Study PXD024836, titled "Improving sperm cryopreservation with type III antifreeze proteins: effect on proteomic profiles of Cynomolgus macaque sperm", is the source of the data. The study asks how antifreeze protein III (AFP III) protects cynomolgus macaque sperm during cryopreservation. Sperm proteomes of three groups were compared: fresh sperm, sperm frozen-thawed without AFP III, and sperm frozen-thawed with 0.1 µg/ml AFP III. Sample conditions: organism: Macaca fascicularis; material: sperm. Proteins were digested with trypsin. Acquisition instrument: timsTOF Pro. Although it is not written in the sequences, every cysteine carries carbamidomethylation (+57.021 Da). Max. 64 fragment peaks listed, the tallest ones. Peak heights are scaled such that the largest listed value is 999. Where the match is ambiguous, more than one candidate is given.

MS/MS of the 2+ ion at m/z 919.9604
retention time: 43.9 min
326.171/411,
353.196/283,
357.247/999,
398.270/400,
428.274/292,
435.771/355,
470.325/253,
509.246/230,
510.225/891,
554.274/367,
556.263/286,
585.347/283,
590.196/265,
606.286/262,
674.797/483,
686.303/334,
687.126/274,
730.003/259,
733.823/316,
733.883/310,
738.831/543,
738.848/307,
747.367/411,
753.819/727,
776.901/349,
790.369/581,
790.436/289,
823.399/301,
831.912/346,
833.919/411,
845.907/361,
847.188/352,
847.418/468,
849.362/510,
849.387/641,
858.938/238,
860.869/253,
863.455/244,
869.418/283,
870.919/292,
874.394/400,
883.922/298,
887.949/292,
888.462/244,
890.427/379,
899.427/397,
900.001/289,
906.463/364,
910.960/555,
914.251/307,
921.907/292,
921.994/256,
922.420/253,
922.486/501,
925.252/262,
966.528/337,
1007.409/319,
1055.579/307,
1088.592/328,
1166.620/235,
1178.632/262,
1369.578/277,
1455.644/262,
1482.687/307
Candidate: DVTGHYISPFHDIPLK - 0.90
Mods: none
Calculated mass: 1837.9363 Da
Precursor mass error: -16.3 ppm
Share of listed intensity explained: 19%
Backbone bonds with an ion: 7 of 15
Precursor neutral mass: 1837.906 Da
Order not shown by the fragments: D1-G4, Y6-S8, P9-H11, L15-K16
Peak labels: 357.247: y3; 470.325: y4; 510.225: b5; 585.347: y5; 733.883: y12++; 790.369: b14++; 910.960: precursor-H2O++; 966.528: y8; 1482.687: b13